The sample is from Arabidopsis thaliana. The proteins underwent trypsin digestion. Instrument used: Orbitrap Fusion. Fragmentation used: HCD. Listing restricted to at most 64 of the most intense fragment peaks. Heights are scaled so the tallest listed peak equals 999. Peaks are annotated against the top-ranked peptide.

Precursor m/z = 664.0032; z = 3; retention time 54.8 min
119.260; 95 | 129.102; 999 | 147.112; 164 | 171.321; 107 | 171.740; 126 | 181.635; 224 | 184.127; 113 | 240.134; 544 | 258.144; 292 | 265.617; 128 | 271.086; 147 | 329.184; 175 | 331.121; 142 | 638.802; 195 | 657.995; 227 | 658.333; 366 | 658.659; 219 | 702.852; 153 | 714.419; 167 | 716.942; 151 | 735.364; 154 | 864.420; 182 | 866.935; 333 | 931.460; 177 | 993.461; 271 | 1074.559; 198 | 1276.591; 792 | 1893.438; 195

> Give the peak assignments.
y1 +K at 147.11; y6 at 735.36; y7 +E at 864.42; y8 +E at 993.46; y10 +PW at 1276.59; y10 2+ at 638.80; y11 2+ +K at 702.85; y14 2+ +TVQ at 866.94; y15 2+ +E at 931.46; b2 +KE at 258.14; b6 at 714.42; y1-H2O at 129.10; b2-H2O at 240.13; precursor-H2O 3+ at 658.00; precursor-NH3 3+ at 658.33; internal-TVQ at 329.18

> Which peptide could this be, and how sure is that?
KETVQKPWEEMTLNEK - firm, 99%

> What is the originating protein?
Transmembrane protein (Q8LDU3), residues 85 to 100 (shared; other genes: 1).

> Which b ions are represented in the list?
b2 and b6.

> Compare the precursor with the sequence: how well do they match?
A theoretical m/z of 664.0032 puts the error at 0.0 ppm.

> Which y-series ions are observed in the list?
y1, y6, y7, y8, y10, y11, y14 and y15.